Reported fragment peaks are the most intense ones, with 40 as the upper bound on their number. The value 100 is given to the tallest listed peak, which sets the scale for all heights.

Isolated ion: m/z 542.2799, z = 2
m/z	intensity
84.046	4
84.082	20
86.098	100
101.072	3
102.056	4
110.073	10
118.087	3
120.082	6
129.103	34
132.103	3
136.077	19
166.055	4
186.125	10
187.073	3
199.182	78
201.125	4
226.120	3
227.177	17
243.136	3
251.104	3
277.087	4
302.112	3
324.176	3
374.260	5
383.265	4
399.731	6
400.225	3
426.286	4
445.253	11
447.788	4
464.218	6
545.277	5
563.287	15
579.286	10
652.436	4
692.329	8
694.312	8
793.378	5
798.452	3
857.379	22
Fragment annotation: 166.055 = y1, 579.286 = y5, 694.312 = y6, 857.379 = y7, 227.177 = b2, 277.087 = y2-H2O, 793.378 = y7-CH4SO, 199.182 = a2, 186.125 = int. GK, 400.225 = int. DGKV, 464.218 = int. YDGK, 84.046 = imm E-H2O, 84.082 = imm K-NH3, 86.098 = imm L/I, 102.056 = imm E, 136.077 = imm Y
Likeliest peptide: LIYDGKVEM[Oxidation] (high, 99%)
PTMs: oxidation on M9; Monoisotopic mass: 1082.5318 Da; Precursor error: +12.4 ppm; Bonds covered: 4 of 8; From protein: DNA-directed RNA polymerase III subunit RPC6 (POLR3F, Q9H1D9); Location: 242-250; Protein's organism: Homo sapiens; Measured neutral mass: 1082.545 Da; Stretches of unproven order: G5-E8

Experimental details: Sample source (organism): Homo sapiens. Recorded for this sample: strain: HAP1; material: cultured cells; extract: HLA class I immunopeptides (W6/32 immunoprecipitation). The workflow contained no protease digestion step. Instrument: Q Exactive HF; fragmentation: HCD.